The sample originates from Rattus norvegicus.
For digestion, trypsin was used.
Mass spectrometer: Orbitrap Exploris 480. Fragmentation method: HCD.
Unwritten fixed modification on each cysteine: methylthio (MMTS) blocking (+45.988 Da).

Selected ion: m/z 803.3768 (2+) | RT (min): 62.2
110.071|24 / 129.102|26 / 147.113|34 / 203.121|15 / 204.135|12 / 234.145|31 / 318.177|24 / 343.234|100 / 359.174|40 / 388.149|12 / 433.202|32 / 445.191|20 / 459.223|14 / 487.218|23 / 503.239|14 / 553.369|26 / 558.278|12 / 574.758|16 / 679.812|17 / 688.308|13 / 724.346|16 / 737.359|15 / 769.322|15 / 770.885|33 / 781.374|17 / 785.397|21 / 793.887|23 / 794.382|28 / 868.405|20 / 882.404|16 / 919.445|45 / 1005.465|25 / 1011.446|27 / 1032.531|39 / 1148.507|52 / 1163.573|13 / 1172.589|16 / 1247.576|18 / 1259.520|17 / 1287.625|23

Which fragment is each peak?
147.113 is y_1; 234.145 is y_2; 769.322 is y_7; 882.404 is y_8; 1011.446 is y_9; 1148.507 is y_10; 574.758 is y_10^2+; 1247.576 is y_11; 359.174 is b_3; 724.346 is b_6; 1259.520 is b_11; 129.102 is y_1-H2O; 679.812 is y_12-NH3^2+; 203.121 is a_2; 110.071 is imm. H

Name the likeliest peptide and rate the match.
MVQVHELSCEGISK
Probability: 0.99
Lower-ranked matches: none

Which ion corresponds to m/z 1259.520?
m/z 1259.520 corresponds to b_11, i.e. the first 11 residues (MVQVHELSCEG), charge 1+.

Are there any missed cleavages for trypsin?
Missed cleavages: none.

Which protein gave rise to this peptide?
Protein transport protein SEC23 (Sec23b, A0A8I5ZKS5), residues 172 to 185; it is shared, with other genes numbering 1.